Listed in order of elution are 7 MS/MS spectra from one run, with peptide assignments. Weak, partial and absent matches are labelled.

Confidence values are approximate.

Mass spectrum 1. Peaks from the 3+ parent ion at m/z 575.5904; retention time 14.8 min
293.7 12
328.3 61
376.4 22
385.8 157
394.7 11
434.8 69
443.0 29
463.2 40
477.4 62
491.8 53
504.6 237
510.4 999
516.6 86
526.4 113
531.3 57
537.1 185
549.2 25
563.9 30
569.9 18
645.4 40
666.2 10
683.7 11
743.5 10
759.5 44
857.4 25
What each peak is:
y3 376.4
y4 463.2
y7 857.4
b5++ 434.8
b6++ 491.8
y6-H3PO4 645.4
y7-H3PO4 759.5
b4-H3PO4++ 328.3
b5-H3PO4++ 385.8
b6-H3PO4++ 443.0
b7-H3PO4++ 526.4
Interpretation: [+229.1629]-RTVS[+79.9663]DNS[+79.9663]LSNSR
Posterior probability: 85%
Lower-ranked matches: [+229.1629]-RT[+79.9663]VSDNS[+79.9663]LSNSR (confidence 10%)
These differ only in where the modification sits.

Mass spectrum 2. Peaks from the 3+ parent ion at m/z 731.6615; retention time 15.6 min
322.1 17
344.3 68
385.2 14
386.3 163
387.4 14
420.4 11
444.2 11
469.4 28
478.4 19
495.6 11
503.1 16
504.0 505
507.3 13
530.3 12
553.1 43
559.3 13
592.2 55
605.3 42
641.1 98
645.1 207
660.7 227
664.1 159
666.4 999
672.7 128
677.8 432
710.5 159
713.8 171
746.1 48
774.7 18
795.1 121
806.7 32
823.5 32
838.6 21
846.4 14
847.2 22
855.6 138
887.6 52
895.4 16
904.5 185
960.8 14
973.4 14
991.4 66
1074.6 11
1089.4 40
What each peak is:
y5 605.3
y9 1089.4
y13++ 904.5
b1 386.3
b4++ 469.4
b9++ 795.1
b10++ 823.5
b11++ 887.6
b11+++ 592.2
b12+++ 641.1
y3-H3PO4 322.1
y5-H3PO4 507.3
y9-H3PO4 991.4
b5-H3PO4++ 504.0
b9-H3PO4++ 746.1
b11-H3PO4++ 838.6
y13-H3PO4++ or y12++ 855.6
b1 isotope 387.4
Interpretation: [+229.1629]-RPPK[+229.1629]S[+79.9663]PEEEGQM[+15.9949]SS[+79.9663]
Posterior probability: 65%
Lower-ranked matches: [+229.1629]-RPPK[+229.1629]S[+79.9663]PEEEGQM[+15.9949]S[+79.9663]S (confidence 30%)
These differ only in where the modification sits.

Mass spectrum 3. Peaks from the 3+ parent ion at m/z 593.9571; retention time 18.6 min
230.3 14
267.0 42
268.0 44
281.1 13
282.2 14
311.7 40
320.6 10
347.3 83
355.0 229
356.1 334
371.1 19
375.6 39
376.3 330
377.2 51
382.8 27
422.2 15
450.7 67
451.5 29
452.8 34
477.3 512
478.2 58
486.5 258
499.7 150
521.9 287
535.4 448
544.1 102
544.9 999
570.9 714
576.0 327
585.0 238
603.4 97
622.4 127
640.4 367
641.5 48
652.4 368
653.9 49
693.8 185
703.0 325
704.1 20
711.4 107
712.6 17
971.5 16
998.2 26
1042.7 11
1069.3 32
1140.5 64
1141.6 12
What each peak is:
y1 376.3
y2 477.3
y3 640.4
y4 711.4
y4++ 356.1
b8++ 499.7
b9 1069.3
b9++ 535.4
b10 1140.5
b10++ 570.9
b11++ 652.4
b12++ 703.0
y3-H2O 622.4
b8-H3PO4++ 450.7
b9-H3PO4 971.5
b9-H3PO4++ 486.5
b10-H3PO4++ 521.9
b12-H3PO4++ 653.9
b12-H2O++ 693.8
y10++ or b11-H3PO4++ 603.4
y1 isotope 377.2
y2 isotope 478.2
y3 isotope 641.5
b10 isotope 1141.6
Interpretation: [+229.1629]-EESAAS[+79.9663]GGAAYTK[+229.1629]
Posterior probability: 55%
Lower-ranked matches: [+229.1629]-EES[+79.9663]AASGGAAYTK[+229.1629] (confidence 45%)
These differ only in where the modification sits.

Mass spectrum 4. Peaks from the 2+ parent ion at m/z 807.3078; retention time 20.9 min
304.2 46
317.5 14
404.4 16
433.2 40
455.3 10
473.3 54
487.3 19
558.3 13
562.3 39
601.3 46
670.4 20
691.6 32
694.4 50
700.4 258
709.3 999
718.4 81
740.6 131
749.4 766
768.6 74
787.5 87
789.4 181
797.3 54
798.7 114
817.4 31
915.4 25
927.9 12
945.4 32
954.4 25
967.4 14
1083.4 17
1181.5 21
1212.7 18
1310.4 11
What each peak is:
y2 304.2
y3 433.2
y4 562.3
y6 915.4
b7 1181.5
b8 1310.4
y6-H3PO4 817.4
y7-H3PO4 945.4
b3-H3PO4 473.3
b4-H3PO4 601.3
b6-H3PO4 954.4
b7-H3PO4 1083.4
precursor-H2O++ 798.7
Interpretation: [+229.1629]-SSS[+79.9663]QS[+79.9663]WEEER
Posterior probability: 75%
Lower-ranked matches: [+229.1629]-SS[+79.9663]SQS[+79.9663]WEEER (confidence 10%); [+229.1629]-S[+79.9663]SSQS[+79.9663]WEEER (confidence 5%)
These differ only in where the modification sits.

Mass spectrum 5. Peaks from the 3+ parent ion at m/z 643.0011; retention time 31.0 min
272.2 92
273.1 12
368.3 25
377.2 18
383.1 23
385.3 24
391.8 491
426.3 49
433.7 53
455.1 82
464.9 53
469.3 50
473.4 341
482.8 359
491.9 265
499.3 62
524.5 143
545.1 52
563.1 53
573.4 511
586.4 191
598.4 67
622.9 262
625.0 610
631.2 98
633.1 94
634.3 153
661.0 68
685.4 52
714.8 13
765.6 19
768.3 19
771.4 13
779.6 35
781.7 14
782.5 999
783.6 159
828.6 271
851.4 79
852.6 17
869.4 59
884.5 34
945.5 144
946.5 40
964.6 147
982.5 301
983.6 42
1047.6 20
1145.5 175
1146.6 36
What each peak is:
y2 272.2
y3 385.3
y4 499.3
y5 586.4
y6 685.4
y7 782.5
y7++ 391.8
y8 945.5
y8++ 473.4
b6 869.4
b7 982.5
b7++ 491.9
b8 1145.5
b8++ 573.4
b13++ 828.6
y3-NH3 368.3
b6-H3PO4 771.4
b6-H2O 851.4
b7-H3PO4 884.5
b7-H2O 964.6
b7-H2O++ 482.8
b8-H3PO4 1047.6
b8-H3PO4++ 524.5
b13-H3PO4++ 779.6
y7 isotope 783.6
y8 isotope 946.5
b7 isotope 983.6
b8 isotope 1146.6
Interpretation: [+229.1629]-NLS[+79.9663]GSTLYPVSNIPR
Posterior probability: 80%
Lower-ranked matches: [+229.1629]-NLSGS[+79.9663]TLYPVSNIPR (confidence 20%)
These differ only in where the modification sits.

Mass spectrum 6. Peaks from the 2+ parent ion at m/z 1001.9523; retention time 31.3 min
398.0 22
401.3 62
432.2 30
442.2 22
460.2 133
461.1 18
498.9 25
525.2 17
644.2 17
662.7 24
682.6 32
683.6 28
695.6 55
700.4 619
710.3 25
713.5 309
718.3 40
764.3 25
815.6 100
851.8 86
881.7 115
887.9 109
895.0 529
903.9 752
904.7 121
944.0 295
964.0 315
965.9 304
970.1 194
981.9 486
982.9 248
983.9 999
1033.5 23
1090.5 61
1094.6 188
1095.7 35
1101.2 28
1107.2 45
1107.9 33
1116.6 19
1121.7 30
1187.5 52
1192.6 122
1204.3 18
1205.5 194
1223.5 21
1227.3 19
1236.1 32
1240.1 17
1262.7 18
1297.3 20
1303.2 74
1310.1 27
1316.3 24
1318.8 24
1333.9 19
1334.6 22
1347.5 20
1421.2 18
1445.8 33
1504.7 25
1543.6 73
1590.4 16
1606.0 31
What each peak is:
y3 401.3
y6 700.4
y7 815.6
y10 1192.6
y13 1543.6
b2 460.2
y10-H3PO4 1094.6
y13-H3PO4 1445.8
b2-H2O 442.2
b5-H3PO4 713.5
b8-H3PO4 1090.5
b9-H3PO4 1205.5
b12-H3PO4 1504.7
a2 432.2
b2 isotope 461.1
Interpretation: [+229.1629]-TEPSS[+79.9663]PLS[+79.9663]DPSDIIR
Posterior probability: 95%
Lower-ranked matches: none

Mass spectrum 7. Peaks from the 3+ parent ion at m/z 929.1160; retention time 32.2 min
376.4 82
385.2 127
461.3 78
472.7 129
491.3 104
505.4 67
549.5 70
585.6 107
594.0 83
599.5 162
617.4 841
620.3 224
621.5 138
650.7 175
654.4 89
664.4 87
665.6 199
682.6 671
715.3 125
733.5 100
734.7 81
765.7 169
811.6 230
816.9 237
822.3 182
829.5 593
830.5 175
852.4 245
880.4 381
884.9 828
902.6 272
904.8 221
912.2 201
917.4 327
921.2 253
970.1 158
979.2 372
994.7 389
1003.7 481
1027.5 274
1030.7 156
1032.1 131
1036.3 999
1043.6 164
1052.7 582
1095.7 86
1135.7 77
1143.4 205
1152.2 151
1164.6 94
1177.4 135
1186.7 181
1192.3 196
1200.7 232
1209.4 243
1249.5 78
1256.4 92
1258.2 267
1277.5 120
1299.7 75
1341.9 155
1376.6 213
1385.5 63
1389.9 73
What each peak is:
y3 385.2
y6 682.6
y7 829.5
y8 1186.7
y8++ 594.0
y9 1299.7
y9++ 650.7
y11++ 765.7
y12++ 822.3
y16++ 1036.3
b3 461.3
b9 1143.4
b14++ 979.2
b15++ 1052.7
b19++ 1258.2
b20+++ 884.9
y6-H2O 664.4
y7-H2O 811.6
b5-H3PO4 617.4
b14-H2O++ 970.1
b15-H3PO4++ 1003.7
b15-H2O++ 1043.6
b17-H3PO4++ 1095.7
b17-H2O++ 1135.7
b18-H3PO4++ 1152.2
b18-H2O++ 1192.3
b19-H3PO4++ 1209.4
y10++ or b5 715.3
y7 isotope 830.5
Interpretation: [+229.1629]-SGSSS[+79.9663]PDSEITELK[+229.1629]FPSINHD
Posterior probability: 60%
Lower-ranked matches: [+229.1629]-SGSS[+79.9663]SPDSEITELK[+229.1629]FPSINHD (confidence 20%); [+229.1629]-SGSSSPDS[+79.9663]EITELK[+229.1629]FPSINHD (confidence 10%); [+229.1629]-SGS[+79.9663]SSPDSEITELK[+229.1629]FPSINHD (confidence 5%)
These differ only in where the modification sits.

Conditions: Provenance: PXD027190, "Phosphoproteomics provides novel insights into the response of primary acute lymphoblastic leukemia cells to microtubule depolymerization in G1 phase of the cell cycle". Sampled organism(s): Homo sapiens. RIPA lysis, FASP trypsin/LysC digestion, TMT10-plex labelling, TiO2 and Fe-NTA phosphopeptide enrichment, basic pH RP fractionation into 18 super-fractions, nanoLC C18, Orbitrap Fusion Lumos SPS-MS3. Experimental condition: strain: ALL-5 primary acute lymphoblastic leukemia cells; material: cells (G1 phase, elutriated); health: acute lymphoblastic leukemia; medium: Iscove's Modified Dulbecco's Medium with supplements; extract: phosphopeptide enriched (TiO2 and Fe-NTA). Proteolysis: trypsin. The peptides were measured on Orbitrap Fusion Lumos. Fragment masses are of low resolution, good to about 0.5 m/z.